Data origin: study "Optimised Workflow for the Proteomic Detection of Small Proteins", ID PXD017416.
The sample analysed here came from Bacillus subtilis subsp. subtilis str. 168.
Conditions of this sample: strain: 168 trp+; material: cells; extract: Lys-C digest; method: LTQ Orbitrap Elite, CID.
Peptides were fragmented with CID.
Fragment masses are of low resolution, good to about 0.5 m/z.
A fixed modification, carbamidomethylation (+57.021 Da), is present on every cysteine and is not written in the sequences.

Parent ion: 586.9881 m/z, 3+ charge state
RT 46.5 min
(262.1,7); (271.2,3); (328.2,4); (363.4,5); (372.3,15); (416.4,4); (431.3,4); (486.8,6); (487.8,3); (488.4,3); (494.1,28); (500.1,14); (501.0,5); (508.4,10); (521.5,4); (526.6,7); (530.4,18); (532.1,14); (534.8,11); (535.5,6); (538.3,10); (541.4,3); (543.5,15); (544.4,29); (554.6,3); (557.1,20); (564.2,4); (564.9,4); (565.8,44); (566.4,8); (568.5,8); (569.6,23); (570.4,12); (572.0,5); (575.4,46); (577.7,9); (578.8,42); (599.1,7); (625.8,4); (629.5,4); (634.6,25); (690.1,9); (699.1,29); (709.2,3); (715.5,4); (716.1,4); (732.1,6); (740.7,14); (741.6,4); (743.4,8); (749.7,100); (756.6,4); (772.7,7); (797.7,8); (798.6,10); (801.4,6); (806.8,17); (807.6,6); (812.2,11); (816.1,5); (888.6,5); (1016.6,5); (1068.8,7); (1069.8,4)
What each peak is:
- 416.4: y3
- 530.4: y4
- 629.5: y5
- 743.4: y6
- 372.3: y6^2
- 1068.8: y9
- 534.8: y9^2
- 599.1: y10^2
- 634.6: y11^2
- 699.1: y12^2
- 749.7: y13^2
- 262.1: b2
- 1016.6: b9
- 565.8: b10^2
- 500.1: y13^3 or b9-H2O^2
- 538.3: y14^3 or b14^3
- 806.8: y14^2 or b14^2
- 1069.8: y9 iso1
Best hit: FNTEAKPLDNVNIRK
Assignment confidence: near certain, 99%
Mods: none; Monoisotopic mass: 1757.9424 Da; Precursor mass error: +0.0 ppm; Intensity explained: 42%; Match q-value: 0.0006; Taxon: Bacillus subtilis; Order not shown by the fragments: F1-N2, P7-D9, I13-K15